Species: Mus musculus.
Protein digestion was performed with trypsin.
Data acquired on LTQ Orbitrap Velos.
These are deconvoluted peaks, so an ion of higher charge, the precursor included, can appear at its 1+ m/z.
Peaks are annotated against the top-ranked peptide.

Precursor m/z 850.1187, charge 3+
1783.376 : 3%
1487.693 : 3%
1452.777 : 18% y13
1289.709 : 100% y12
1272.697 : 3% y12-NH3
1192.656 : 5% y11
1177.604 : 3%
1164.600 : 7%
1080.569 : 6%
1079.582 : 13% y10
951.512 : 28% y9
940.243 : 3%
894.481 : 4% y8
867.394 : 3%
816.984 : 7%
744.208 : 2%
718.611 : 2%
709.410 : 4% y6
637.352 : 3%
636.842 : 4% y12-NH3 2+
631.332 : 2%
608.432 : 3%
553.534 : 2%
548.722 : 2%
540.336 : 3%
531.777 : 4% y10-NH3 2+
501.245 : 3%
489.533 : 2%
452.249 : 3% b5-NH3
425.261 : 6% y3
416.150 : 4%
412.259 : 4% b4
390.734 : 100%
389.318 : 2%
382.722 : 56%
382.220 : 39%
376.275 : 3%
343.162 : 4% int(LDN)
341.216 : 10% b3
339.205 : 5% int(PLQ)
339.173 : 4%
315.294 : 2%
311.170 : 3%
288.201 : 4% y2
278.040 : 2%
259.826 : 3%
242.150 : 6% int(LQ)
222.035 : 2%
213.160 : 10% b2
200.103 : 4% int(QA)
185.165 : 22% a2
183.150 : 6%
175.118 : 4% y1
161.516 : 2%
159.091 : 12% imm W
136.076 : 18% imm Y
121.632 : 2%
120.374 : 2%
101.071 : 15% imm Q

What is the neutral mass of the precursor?
2547.334 Da = 3 × (m/z − 1.00728).

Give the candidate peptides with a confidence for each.
- VLQAGVLDNWYPLQGGQGQVHLR: 99%

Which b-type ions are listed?
b2, b3 and b4.

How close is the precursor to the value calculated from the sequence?
Expected m/z 850.1188; deviation -0.1 ppm.

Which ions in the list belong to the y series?
y1, y2, y3, y6, y8, y9, y10, y11, y12 and y13.

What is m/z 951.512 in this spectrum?
At m/z 951.512 the ion is y9, which denotes the last 9 residues (GGQGQVHLR), charge 1+.